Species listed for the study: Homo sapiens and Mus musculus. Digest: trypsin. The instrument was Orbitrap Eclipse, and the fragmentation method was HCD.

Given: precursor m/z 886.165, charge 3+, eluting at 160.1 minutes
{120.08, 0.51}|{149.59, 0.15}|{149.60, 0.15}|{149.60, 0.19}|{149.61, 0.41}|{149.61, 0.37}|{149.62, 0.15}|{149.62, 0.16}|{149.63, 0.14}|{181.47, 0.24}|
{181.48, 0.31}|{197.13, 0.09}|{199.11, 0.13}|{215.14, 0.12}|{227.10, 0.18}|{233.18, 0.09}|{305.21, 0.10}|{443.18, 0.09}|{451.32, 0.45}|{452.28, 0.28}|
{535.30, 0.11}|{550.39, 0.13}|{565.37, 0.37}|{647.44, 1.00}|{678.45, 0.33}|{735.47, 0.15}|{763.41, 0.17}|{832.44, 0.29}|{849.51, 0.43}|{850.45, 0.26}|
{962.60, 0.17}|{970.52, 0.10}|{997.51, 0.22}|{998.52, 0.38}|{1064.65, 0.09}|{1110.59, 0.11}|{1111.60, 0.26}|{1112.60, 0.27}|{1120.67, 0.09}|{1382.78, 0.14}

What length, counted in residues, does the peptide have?
It contains 19 residues.

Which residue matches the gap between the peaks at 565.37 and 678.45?
The separation is 113.08, consistent with leucine or isoleucine (L/I) at residue mass 113.08.

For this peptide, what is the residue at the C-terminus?
Lysine, K.

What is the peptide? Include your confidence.
1) (tmtpro)-FLLGNLTGFNPETDSVPVK(tmtpro) - confident, 99%

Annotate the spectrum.
451.32 -> y1 | 550.39 -> y2 | 647.44 -> y3 | 452.28 -> b1 | 565.37 -> b2 | 678.45 -> b3 | 735.47 -> b4 | 849.51 -> b5 | 962.60 -> b6 | 1120.67 -> b8 | 197.13 -> internal VP | 199.11 -> internal PE-CO | 215.14 -> internal LT | 227.10 -> internal PE | 443.18 -> internal PETD | 120.08 -> F immonium | 305.21 -> intact tag

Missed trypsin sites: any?
No, none.

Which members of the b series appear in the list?
b1, b2, b3, b4, b5, b6 and b8.

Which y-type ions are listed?
y1, y2 and y3.